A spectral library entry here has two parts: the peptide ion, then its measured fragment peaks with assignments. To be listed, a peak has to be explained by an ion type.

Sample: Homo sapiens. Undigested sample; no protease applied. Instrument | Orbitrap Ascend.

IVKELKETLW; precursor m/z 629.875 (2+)
159.092 6 imm(W)
185.165 21 a2
205.097 17 y1
213.160 9 b2
318.181 5 y2
462.283 4 b8-H2O^2+
470.298 4 b4
789.455 12 y6
918.495 16 y7
941.570 13 b8
1036.639 5 b9-H2O
1046.591 100 y8
1054.653 26 b9
1145.657 10 y9
1258.740 87 parent
Probability: 99%

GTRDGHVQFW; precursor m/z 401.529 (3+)
110.071 13 imm(H)
120.081 41 imm(F)
159.092 83 imm(W)
187.087 7 y1-H2O
205.097 17 y1
228.134 5 internal VQ
430.204 5 b4
487.227 5 b5
596.288 53 a6
624.286 89 b6
695.359 52 a7
723.354 64 b7
823.420 20 a8
833.399 6 b8-H2O
851.406 100 b8
Probability: 99%

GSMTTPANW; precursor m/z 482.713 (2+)
141.102 9 internal PA-CO
159.092 44 imm(W)
169.097 9 internal PA
205.098 30 y1
258.091 14 b3-H2O
283.140 42 internal PAN
302.114 33 y2-NH3
319.140 44 y2
359.139 9 b4-H2O
377.150 12 b4
384.189 9 internal TPAN
460.186 37 b5-H2O
470.203 26 y4-NH3
487.230 100 y4
571.251 9 y5-NH3
588.278 22 y5
672.299 12 y6-NH3
Probability: 99%

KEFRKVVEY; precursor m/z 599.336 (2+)
136.076 4 imm(Y)
182.082 3 y1
293.113 7 y2-H2O
444.278 3 b7^2+
500.289 2 b8-NH3^2+
590.330 2 parent-H2O^2+
590.815 7 parent-NH3^2+
689.407 2 b5
788.478 3 b6
887.553 6 b7
940.525 6 y7
1016.582 18 b8
1069.572 6 y8
1197.667 100 parent
Probability: 99%

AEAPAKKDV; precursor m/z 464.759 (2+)
169.098 2 internal AP
173.092 36 a2
200.140 4 internal AK
201.087 34 b2
240.135 3 internal APA
272.125 5 b3
297.192 9 internal PAK
361.208 7 y3
368.230 4 internal APAK
406.220 2 b8^2+
425.288 5 internal PAKK
489.304 6 y4
540.315 5 internal PAKKD
560.341 8 y5
639.381 4 y6-H2O
657.393 100 y6
710.423 5 y7-H2O
728.431 68 y7
839.463 10 y8-H2O
857.472 8 y8
928.515 43 parent
Probability: 99%

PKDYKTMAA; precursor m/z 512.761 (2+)
226.155 11 b2
632.343 5 b5
684.339 7 y6
799.367 28 y7
864.429 12 b7
927.463 31 y8
1024.510 100 parent
Probability: 99%